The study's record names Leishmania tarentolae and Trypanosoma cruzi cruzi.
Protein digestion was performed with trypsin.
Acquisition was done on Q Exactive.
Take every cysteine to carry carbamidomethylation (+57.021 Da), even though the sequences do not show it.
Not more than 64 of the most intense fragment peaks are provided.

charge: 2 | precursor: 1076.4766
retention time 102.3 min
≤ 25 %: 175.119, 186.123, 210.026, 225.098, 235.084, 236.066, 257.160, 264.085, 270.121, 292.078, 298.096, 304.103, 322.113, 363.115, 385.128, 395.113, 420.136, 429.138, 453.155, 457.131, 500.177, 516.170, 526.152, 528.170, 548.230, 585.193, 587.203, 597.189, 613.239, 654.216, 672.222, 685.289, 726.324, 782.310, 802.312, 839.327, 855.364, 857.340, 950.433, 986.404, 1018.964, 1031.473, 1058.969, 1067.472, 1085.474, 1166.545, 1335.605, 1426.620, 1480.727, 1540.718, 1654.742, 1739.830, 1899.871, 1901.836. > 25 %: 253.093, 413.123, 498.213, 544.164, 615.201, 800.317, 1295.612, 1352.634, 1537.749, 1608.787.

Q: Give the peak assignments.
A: 175.119 y1, 186.123 int. GK, 225.098 a2, 235.084 b2-H2O, 253.093 b2, 257.160 int. AGK, 264.085 int. CM-CO, 292.078 int. CM, 298.096 int. HC, 363.115 int. CMA, 385.128 a3, 395.113 b3-H2O, 413.123 b3, 420.136 int. CMAG, 429.138 int. HCM, 498.213 y3, 500.177 int. HCMA, 516.170 a4, 526.152 b4-H2O, 544.164 b4, 587.203 a5, 597.189 b5-H2O, 613.239 y4, 615.201 b5, 654.216 b6-H2O, 672.222 b6, 726.324 y5, 782.310 b7-H2O, 800.317 b7, 839.327 b8-H2O, 855.364 y6, 857.340 b8, 950.433 y16 2+, 986.404 y7, 1018.964 y17 2+, 1067.472 b10, 1085.474 y8, 1166.545 b11, 1295.612 y10, 1335.605 y11-NH3, 1352.634 y11, 1426.620 b13, 1480.727 y12, 1537.749 y13, 1608.787 y14, 1654.742 b15, 1739.830 y15, 1899.871 y16

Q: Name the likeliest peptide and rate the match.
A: DHCMAGKGPIVMELDCYR 99%

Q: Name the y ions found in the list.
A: y1, y3, y4, y5, y6, y7, y8, y10, y11, y12, y13, y14, y15, y16 and y17.